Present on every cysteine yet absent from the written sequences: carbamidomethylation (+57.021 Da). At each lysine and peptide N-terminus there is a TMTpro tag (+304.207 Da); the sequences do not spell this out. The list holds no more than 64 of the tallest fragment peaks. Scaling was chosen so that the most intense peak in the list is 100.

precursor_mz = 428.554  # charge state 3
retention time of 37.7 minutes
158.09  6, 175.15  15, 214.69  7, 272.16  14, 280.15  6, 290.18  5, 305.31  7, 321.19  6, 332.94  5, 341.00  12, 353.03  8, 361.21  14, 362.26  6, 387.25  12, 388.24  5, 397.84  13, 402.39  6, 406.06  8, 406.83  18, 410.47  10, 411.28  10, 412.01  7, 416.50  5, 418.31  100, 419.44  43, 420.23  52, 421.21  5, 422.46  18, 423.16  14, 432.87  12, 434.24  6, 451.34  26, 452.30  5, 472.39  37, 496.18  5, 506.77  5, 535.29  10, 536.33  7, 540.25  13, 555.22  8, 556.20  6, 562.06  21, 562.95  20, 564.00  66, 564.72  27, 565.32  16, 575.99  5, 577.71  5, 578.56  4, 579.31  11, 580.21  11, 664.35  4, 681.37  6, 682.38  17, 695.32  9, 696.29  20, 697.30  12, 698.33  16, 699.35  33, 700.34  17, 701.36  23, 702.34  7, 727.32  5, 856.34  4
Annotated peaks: 175.15: y1 +R, 272.16: y2 +P, 214.69: y3^2 +R, 432.87: y6^2 +CFE, 420.23: b1 +D, 580.21: b2 +C, 727.32: b3 +F, 856.34: b4 +E, 506.77: b5^2 +R, 555.22: b6^2 +P, 158.09: y1-17, 411.28: y3-17, 699.35: a3, 421.21: b1 iso1
Match: DCFERPR - 98%
Molecular formula: C48[13C]7H87N15[15N]2O16S
Monoisotopic mass: 1282.6413 Da
Backbone bonds with an ion: 6 of 6
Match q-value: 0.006
From protein: Pre-mRNA-splicing factor SLU7 (SLU7, O95391)
Protein positions: 132-138
Neutral mass: 1282.640 Da
Order not fixed by the main ion series: none

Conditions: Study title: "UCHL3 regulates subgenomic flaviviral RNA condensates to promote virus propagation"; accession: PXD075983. Organism of origin: Homo sapiens. The sample: strain: HEK293; material: streptavidin pulldown of cell lysate; extract: biotinylated proteins (BASU proximity labelling, streptavidin enrichment); mixed conditions: ZIKV sfRNA-BoxB or control RNA motif, Zika virus or mock infection. Proteolysis was carried out with trypsin. Acquisition: CID on Q Exactive HF. Fragment masses are of low resolution, good to about 0.5 m/z.